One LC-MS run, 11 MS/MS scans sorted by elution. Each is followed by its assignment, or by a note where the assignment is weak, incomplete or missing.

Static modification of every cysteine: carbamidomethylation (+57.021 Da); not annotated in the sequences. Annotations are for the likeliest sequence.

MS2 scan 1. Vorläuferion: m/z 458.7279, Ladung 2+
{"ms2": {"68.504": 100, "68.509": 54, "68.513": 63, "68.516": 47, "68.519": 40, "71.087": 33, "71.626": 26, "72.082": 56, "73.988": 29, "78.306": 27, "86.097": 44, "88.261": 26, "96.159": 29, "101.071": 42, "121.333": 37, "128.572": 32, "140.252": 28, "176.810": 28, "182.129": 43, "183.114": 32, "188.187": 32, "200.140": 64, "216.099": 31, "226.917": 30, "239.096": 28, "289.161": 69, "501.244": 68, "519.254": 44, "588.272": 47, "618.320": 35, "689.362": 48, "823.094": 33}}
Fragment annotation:
imm L/I 86.097
a2 101.071
b3 216.099
y3 289.161
y5 501.244
y6 588.272
ID: GASLSPDGGR (prob. 85%)
Precursor error: +0.3 ppm | Matched intensity: 22% | Protein match: Uncharacterized protein (CHLRE_06g278098v5, A0A2K3DNT9) | Position in protein: 625-634 | Observed mass: 915.441 Da

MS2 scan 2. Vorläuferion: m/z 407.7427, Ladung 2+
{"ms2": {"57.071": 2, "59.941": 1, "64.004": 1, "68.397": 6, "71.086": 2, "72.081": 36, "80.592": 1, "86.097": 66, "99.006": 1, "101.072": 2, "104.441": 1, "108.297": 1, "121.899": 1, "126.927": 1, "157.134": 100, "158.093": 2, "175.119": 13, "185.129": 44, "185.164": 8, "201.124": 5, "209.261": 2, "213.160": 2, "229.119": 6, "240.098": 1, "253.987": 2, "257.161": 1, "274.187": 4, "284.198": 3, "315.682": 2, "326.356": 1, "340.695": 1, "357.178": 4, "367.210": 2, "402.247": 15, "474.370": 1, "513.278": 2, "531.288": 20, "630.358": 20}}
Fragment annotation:
imm V 72.081
imm L/I 86.097
imm Q 101.072
a2 157.134
y1-NH3 158.093
y1 175.119
b2 185.129
int. LV-CO 185.164
int. VE-CO 201.124
int. LV 213.160
int. VE 229.119
y2-NH3 257.161
y2 274.187
b3 284.198
y5++ 315.682
int. VEQ 357.178
y3 402.247
y4-H2O 513.278
y4 531.288
y5 630.358
ID: ALVEQVR (prob. 80%)
Observed mass: 813.471 Da

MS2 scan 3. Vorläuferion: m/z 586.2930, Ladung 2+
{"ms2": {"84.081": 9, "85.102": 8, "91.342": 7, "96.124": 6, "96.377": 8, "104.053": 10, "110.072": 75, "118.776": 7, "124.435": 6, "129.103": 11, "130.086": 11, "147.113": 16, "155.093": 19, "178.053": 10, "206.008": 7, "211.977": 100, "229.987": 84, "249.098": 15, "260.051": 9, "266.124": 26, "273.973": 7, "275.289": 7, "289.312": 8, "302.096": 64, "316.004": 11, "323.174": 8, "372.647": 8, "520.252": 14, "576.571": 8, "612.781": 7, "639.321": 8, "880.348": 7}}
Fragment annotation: nothing assigned
ID: unassigned
Observed mass: 1170.571 Da

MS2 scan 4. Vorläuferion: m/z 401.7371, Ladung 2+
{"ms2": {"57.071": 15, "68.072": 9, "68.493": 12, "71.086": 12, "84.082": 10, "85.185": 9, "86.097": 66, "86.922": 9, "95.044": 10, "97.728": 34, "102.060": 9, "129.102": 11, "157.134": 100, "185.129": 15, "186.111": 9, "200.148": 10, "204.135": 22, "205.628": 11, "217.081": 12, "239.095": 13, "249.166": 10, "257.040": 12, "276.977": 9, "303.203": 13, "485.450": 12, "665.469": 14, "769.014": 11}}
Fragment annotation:
imm K-NH3 84.082
imm L/I 86.097
y1-H2O 129.102
a2 157.134
b2 185.129
y2 204.135
int. SE 217.081
y3 303.203
ID: ALSEVVGK (prob. 40%)
Observed mass: 801.460 Da

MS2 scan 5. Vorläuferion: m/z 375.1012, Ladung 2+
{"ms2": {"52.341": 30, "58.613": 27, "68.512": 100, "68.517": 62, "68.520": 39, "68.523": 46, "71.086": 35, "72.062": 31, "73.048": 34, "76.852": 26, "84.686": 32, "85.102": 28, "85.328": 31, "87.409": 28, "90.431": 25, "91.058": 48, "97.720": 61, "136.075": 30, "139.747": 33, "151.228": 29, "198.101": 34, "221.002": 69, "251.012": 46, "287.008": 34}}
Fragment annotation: nothing assigned
ID: none found
Observed mass: 748.188 Da

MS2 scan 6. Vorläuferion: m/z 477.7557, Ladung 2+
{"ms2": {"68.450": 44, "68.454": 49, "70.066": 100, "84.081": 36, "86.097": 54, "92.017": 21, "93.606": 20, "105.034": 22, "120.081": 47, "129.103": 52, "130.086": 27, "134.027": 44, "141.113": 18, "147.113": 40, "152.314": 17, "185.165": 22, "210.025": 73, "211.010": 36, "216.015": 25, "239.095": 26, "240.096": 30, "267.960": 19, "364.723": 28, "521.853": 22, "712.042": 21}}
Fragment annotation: nothing assigned
ID: unknown
Observed mass: 953.497 Da

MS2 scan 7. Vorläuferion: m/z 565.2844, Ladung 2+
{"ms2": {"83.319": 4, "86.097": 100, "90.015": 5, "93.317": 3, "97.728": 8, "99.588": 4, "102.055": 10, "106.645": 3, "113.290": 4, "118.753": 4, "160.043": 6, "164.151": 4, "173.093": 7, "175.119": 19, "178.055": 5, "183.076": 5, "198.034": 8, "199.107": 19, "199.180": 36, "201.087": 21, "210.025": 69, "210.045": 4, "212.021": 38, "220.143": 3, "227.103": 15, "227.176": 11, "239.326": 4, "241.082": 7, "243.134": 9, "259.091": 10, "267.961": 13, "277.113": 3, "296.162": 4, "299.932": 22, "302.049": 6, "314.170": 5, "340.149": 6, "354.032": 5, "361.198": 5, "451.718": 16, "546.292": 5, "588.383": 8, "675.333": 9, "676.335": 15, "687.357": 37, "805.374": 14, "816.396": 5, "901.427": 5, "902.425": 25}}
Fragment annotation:
imm L/I 86.097
a1 102.055
a2 173.093
y1 175.119
b2-H2O 183.076
b2 201.087
b3-H2O 296.162
b3 314.170
y2 361.198
y6 687.357
y7 816.396
ID: EALEPGTAWR (prob. 65%)
Observed mass: 1128.554 Da

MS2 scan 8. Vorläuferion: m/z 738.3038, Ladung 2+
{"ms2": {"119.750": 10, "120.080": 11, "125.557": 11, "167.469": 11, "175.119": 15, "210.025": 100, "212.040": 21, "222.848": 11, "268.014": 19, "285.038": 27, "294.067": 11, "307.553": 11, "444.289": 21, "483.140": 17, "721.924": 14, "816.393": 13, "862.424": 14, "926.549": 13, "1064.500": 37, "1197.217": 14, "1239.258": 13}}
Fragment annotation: nothing assigned
ID: unidentified
Observed mass: 1474.593 Da

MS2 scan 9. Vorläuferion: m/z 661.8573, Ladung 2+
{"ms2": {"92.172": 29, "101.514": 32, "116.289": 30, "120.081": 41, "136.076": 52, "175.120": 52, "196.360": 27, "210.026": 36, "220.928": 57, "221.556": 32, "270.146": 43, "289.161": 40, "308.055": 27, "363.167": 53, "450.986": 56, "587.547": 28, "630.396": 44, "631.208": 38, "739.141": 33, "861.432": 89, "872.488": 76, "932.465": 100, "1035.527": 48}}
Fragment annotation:
imm Y 136.076
y1 175.120
b3-H2O 270.146
y5 630.396
y7 872.488
b9 1035.527
ID: SSLYNQTQLLR (prob. 85%)
Precursor error: +0.8 ppm | Matched intensity: 30% | Observed mass: 1321.700 Da

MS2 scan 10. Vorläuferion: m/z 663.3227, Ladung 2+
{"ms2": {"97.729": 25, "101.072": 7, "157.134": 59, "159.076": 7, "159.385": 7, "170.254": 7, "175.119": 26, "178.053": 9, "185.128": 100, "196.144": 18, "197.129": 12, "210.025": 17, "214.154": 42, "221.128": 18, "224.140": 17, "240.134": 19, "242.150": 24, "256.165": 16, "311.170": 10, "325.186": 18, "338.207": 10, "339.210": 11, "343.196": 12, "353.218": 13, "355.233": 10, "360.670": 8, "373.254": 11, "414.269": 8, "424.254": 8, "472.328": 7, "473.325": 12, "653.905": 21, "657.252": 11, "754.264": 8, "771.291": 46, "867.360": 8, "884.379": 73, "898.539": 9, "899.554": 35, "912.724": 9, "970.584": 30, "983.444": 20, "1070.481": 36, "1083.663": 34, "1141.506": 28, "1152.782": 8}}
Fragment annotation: nothing assigned
ID: none found
Observed mass: 1324.631 Da

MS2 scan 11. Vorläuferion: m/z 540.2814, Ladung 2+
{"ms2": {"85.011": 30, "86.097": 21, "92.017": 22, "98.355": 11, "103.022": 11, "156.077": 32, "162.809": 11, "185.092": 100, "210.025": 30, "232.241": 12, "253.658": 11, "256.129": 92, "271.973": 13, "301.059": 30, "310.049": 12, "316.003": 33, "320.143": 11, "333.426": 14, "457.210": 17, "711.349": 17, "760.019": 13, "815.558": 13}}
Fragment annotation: nothing assigned
ID: no peptide assigned
Observed mass: 1078.548 Da

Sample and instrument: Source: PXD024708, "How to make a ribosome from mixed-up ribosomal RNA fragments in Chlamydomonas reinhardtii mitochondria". Organism(s): Chlamydomonas reinhardtii. The study characterises the mitochondrial ribosome of the green alga Chlamydomonas reinhardtii by biochemistry, cryo-EM, cryo-ET and amiRNA knockdowns. Mitoribosomes were isolated from purified mitochondria by sucrose density gradients, and gradient fractions were analysed by nanoLC-MS/MS to identify their protein composition. Only one run is deposited here. The proteins underwent trypsin digestion. Instrument for these spectra: Q Exactive.